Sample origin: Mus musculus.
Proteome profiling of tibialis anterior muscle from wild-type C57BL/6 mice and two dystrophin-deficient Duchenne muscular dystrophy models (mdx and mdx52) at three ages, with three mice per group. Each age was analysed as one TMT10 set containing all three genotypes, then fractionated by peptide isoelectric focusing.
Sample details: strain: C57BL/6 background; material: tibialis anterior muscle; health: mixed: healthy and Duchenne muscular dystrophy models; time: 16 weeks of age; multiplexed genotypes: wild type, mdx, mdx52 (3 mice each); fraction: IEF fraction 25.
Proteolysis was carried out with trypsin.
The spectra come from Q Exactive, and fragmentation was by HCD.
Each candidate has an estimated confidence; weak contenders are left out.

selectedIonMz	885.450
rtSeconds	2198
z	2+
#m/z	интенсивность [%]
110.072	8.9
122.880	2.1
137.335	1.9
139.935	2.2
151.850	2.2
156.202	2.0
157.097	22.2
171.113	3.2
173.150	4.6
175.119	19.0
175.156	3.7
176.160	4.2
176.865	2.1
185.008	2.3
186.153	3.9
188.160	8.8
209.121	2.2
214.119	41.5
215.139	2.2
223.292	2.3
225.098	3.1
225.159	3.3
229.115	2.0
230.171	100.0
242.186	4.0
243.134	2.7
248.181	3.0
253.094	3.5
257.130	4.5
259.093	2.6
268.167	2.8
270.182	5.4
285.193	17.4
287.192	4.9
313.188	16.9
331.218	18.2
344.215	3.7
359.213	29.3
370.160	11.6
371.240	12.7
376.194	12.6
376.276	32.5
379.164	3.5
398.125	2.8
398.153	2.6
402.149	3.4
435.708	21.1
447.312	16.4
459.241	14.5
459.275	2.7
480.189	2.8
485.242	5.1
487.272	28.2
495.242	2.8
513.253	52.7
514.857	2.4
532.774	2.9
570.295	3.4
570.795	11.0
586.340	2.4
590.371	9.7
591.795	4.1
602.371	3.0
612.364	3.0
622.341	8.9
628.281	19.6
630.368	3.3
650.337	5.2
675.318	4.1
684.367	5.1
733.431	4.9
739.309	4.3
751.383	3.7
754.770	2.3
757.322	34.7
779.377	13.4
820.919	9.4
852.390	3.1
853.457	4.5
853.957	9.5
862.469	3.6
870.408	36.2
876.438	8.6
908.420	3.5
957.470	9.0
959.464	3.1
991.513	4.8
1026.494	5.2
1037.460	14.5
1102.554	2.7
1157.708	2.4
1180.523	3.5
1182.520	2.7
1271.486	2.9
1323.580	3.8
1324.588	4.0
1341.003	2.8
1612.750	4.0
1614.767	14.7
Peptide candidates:
- [TMT6plex]-EQYEEEQ[Deamidated]EVK[TMT6plex]	probable, 95%
PTMs: a TMT 6/10/11-plex tag on the N-terminus, deamidation on Q7 and a TMT 6/10/11-plex tag on K10; Theoretical neutral mass: 1768.8773 Da; Cleavages seen: 7 of 9; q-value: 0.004; Protein: Myosin, heavy chain 15 (Myh15, E9Q264); Observed mass: 1768.885 Da
Annotation:
230.17,cleaved tag
331.22,a(1)
359.21,b(1)
376.28,y(1)
459.28,a(2)
487.27,b(2)
622.34,a(3)
650.34,b(3)
733.43,y(4)
751.38,a(4)
779.38,b(4)
862.47,y(5)
876.44,prec-H2O(2+)
908.42,b(5)
991.51,y(6)
1037.46,b(6)
1102.55,y(7)-H2O